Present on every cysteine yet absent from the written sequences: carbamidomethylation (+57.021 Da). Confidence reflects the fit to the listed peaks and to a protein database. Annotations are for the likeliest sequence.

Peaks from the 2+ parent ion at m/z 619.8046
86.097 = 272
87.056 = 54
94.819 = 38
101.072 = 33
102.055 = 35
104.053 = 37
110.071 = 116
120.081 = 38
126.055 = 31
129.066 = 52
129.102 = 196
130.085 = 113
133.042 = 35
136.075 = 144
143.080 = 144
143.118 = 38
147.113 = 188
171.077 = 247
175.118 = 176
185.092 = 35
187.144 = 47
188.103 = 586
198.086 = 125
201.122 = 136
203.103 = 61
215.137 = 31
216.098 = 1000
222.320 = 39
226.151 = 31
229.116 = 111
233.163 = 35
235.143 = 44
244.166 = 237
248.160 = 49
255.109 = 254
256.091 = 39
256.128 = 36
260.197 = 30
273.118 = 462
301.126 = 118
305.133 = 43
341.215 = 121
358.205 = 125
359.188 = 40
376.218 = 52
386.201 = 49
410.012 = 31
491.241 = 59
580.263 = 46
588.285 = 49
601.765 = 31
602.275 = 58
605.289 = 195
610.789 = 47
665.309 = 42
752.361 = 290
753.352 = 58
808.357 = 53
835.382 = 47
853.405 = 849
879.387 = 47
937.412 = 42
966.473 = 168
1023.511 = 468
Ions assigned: 86.10 [Imm-L/I], 87.06 [a1+], 101.07 [Imm-Q], 120.08 [Imm-F], 129.10 [y1-H2O+], 130.09 [y1-NH3+], 147.11 [y1+], 187.14 [IT-CO internal], 188.10 [a2+], 198.09 [b2-H2O+], 215.14 [IT internal], 216.10 [b2+], 248.16 [y2+], 255.11 [b3-H2O+], 256.09 [b3-NH3+], 273.12 [b3+], 358.21 [y3-H2O+], 359.19 [y3-NH3+], 376.22 [y3+], 386.20 [b4+], 491.24 [y4+], 605.29 [y5+], 610.79 [prec-H2O++], 752.36 [y6+], 835.38 [y7-H2O+], 853.41 [y7+], 1023.51 [y9+]
Sequence: NTGITFNDQTK, probability 99%
Modified residues: none
Chemical formula: C52H83N15O20
Calculated mass: 1237.5939 Da
Error: +0.6 ppm
Bonds covered: 9 of 10
Organism: Psylliodes chrysocephalus
Order taken from the database: N1-T2

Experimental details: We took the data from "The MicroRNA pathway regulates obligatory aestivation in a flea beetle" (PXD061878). Taxon: Psylliodes chrysocephalus. Experimental condition: material: whole body, adult females (pool of 4). Protease used: trypsin. The instrument was Q Exactive, and the fragmentation method was HCD.